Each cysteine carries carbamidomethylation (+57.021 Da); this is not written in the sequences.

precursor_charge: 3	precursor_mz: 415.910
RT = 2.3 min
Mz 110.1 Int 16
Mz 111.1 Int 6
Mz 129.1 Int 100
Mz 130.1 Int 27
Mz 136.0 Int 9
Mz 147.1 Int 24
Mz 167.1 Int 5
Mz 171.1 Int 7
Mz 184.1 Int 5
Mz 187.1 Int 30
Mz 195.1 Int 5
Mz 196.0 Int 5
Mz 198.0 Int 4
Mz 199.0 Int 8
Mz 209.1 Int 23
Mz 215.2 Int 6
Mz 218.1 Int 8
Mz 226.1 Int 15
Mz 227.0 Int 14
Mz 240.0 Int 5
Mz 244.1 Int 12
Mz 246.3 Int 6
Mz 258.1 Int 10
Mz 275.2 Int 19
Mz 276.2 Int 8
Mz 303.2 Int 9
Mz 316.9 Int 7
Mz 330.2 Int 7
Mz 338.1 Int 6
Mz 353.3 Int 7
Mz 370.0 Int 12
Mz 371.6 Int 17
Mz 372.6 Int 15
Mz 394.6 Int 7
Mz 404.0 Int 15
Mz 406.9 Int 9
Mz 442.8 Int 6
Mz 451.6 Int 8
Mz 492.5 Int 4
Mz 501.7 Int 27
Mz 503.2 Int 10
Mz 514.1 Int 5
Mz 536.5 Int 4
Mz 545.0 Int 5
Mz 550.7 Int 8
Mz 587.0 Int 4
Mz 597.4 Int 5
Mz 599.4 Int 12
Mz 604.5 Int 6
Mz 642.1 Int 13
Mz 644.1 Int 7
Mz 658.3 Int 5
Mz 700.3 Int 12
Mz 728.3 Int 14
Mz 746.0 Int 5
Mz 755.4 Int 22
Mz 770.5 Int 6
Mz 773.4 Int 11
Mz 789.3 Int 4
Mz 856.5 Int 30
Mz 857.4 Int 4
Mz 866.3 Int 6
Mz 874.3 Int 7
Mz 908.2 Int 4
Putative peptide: EKIIGTDVSRK (tentative, 50%); alternatively QM[+15.9949]INRNKVVK (speculative, 10%); alternatively KEIIGTDVSRK (speculative, 5%)
Observed mass: 1244.708 Da
Labelled peaks (first sequence):
129.1,y1-H2O
147.1,y1
258.1,b2
303.2,y2 or y5^2
604.5,y5
856.5,b8
857.4,b8+i

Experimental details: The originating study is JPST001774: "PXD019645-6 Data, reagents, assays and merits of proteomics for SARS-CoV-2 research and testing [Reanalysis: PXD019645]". The data also support Vero E6 genome annotation and spectral libraries for DIA and PRM assays of viral proteins. Cell line lysates digested to peptides, analysed on an Orbitrap Fusion Lumos; includes stable isotope labelled and PRM assays; these runs are reprocessed search results. The protein sample was treated with trypsin for digestion. Data were collected on Orbitrap Fusion Lumos. Fragment masses are of low resolution, good to about 0.5 m/z.